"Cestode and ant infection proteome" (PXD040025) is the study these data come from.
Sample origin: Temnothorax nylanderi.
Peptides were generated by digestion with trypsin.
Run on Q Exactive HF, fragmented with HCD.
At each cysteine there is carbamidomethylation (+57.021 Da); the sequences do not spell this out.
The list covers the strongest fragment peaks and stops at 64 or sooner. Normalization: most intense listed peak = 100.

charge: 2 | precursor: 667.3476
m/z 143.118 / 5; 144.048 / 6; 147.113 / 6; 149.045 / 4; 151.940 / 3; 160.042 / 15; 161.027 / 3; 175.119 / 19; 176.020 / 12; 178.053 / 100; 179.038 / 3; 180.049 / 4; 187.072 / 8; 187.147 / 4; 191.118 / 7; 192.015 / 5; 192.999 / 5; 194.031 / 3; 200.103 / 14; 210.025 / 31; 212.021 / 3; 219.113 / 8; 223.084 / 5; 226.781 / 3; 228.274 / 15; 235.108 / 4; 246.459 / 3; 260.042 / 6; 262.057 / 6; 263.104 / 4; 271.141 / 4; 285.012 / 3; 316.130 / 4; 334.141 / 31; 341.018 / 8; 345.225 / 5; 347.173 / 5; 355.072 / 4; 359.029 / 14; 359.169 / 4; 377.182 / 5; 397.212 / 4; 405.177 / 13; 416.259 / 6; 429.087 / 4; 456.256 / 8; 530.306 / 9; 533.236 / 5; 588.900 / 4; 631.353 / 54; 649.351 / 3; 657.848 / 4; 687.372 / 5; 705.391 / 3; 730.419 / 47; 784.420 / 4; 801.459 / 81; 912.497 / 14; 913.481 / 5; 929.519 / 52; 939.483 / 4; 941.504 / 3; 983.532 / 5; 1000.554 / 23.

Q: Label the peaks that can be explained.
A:
mz,ion
175.119,y1+
345.225,y3+
416.259,y4+
530.306,y5+
631.353,y6+
730.419,y7+
801.459,y8+
929.519,y9+
1000.554,y10+
187.072,b2+
334.141,b3+
405.177,b4+
533.236,b5+
912.497,y9-NH3+
456.256,y9-H2O++
983.532,y10-NH3+
316.130,b3-H2O+
377.182,a4+
191.118,int(FA-CO)
200.103,int(AQ)
219.113,int(FA)
235.108,int(DF-CO)
263.104,int(DF)
271.141,int(AQA)
347.173,int(FAQ)

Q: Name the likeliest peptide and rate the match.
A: ADFAQAVTNAGIR, 0.99

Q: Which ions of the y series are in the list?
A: y1, y3, y4, y5, y6, y7, y8, y9 and y10.

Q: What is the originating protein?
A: Pyruvate carboxylase (LOC112460703, A0A6J1QJE7, Temnothorax curvispinosus), residues 124 to 136 (shared; other genes: 1).

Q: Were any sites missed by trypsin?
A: None were missed.

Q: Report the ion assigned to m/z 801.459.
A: The peak at m/z 801.459 comes from y8+, that is, the last 8 residues (AVTNAGIR), charge 1+.